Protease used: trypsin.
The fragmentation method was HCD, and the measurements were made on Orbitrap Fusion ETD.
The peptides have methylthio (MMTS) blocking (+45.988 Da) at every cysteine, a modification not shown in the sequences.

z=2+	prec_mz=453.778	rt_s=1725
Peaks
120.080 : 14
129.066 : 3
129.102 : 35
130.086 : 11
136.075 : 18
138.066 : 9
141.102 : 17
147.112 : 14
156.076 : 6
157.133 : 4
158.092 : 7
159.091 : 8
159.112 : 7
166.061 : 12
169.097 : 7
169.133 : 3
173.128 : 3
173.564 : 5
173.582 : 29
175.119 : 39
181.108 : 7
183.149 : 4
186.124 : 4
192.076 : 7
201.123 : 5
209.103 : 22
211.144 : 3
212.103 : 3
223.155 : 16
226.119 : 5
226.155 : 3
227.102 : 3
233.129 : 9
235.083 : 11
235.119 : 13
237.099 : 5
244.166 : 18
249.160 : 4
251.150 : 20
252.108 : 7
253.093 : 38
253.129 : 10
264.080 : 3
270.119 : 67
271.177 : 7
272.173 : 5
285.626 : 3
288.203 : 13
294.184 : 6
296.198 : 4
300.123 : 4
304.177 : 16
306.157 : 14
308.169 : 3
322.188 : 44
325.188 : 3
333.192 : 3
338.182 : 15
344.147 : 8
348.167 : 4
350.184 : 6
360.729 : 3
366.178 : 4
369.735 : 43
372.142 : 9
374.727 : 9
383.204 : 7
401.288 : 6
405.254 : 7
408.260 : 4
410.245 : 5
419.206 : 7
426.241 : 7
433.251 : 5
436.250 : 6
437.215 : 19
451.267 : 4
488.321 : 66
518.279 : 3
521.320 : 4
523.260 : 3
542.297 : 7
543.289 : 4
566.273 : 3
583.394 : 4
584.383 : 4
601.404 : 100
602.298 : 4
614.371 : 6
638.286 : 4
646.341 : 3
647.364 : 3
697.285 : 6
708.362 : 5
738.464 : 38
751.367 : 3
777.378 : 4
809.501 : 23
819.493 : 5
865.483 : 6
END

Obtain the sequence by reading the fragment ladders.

The precursor appears at m/z 453.778 with charge 2+; its neutral mass is 905.541 Da.

The y-ion series, read from the C-terminus, with a start of 19.018 (water plus a proton):
y1 175.119: +156.101 = R
y2 288.203: +113.084 = L/I
y3 401.288: +113.085 = L/I
y4 488.321: +87.033 = S
y5 601.404: +113.083 = L/I
y6 738.464: +137.060 = H
y7 809.501: +71.037 = A
MH+ minus the last y ion: 97.05 = P

Beginning at a proton (1.007), read the b ions from the N-terminus:
b2 169.097: +168.090 = perhaps A + P (order unknown)
b3 306.157: +137.060 = H

PAHLSLIR matches; calculated mass 905.545 Da. The masses do not tell L from I, so that choice is not read from the ladders.

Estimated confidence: secure
Ions assigned:
y5 601.404
y4 488.321
internal AHL 322.188
y6²⁺ 369.735
y1 175.119
y6 738.464
y7 809.501
a2 141.102
internal HLS 338.182
b3 306.157
y2 288.203
y7²⁺ 405.254
y2-NH3 271.177
y1-NH3 158.092
b2 169.097
y3 401.288
y5-H2O 583.394
internal HLSL 451.267
y5-NH3 584.383
y6-H2O²⁺ 360.729